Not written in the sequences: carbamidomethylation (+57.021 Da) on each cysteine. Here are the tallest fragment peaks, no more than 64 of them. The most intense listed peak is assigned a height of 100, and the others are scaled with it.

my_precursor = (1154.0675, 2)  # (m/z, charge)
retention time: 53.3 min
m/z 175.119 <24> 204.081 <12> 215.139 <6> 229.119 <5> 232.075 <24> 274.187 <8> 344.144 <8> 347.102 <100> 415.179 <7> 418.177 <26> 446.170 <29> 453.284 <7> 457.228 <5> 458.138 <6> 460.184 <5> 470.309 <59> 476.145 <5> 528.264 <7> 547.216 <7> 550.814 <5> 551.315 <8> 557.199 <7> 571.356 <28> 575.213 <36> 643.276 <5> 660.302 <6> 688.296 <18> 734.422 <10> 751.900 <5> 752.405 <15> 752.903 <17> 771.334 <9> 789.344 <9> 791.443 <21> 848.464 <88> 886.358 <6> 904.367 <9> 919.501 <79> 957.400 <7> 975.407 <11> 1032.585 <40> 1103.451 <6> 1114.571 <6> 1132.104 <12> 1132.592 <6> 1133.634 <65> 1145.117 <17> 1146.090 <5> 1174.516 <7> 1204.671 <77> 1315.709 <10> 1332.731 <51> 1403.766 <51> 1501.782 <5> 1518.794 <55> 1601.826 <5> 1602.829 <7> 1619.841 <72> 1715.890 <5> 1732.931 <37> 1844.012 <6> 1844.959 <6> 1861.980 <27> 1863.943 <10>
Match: CADVELTDAQATLAGGYTPVVR, probability 0.99
Modifications: only the fixed ones; Calculated mass: 2306.1213 Da; Backbone bonds with an ion: 19 of 21; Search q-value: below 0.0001; From protein: Oxygenase subunit protein (FRAAL1810, Q0RPR9); Position in protein: 257-278; Taxon: Frankia alni; Observed mass: 2306.120 Da
Annotated peaks: 175.119 is y1 | 204.081 is a2 | 215.139 is LT internal | 229.119 is VE internal | 232.075 is b2 | 274.187 is y2 | 344.144 is DVE internal | 347.102 is b3 | 418.177 is a4 | 446.170 is b4 | 453.284 is y4-NH3 | 457.228 is DVEL internal | 470.309 is y4 | 547.216 is a5 | 557.199 is b5-H2O | 571.356 is y5 | 575.213 is b5 | 660.302 is a6 | 688.296 is b6 | 734.422 is y6 | 771.334 is b7-H2O | 789.344 is b7 | 791.443 is y7 | 848.464 is y8 | 886.358 is b8-H2O | 904.367 is b8 | 919.501 is y9 | 957.400 is b9-H2O | 975.407 is b9 | 1032.585 is y10 | 1133.634 is y11 | 1174.516 is b11 | 1204.671 is y12 | 1315.709 is y13-NH3 | 1332.731 is y13 | 1403.766 is y14 | 1518.794 is y15 | 1601.826 is y16-H2O | 1602.829 is y16-H2O M+1 | 1619.841 is y16 | 1715.890 is y17-NH3 | 1732.931 is y17 | 1861.980 is y18

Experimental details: The sample material stems from Frankia alni ACN14a. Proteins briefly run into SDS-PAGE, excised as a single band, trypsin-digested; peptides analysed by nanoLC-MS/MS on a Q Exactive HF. Conditions of this sample: strain: ACN14a. Digested with trypsin.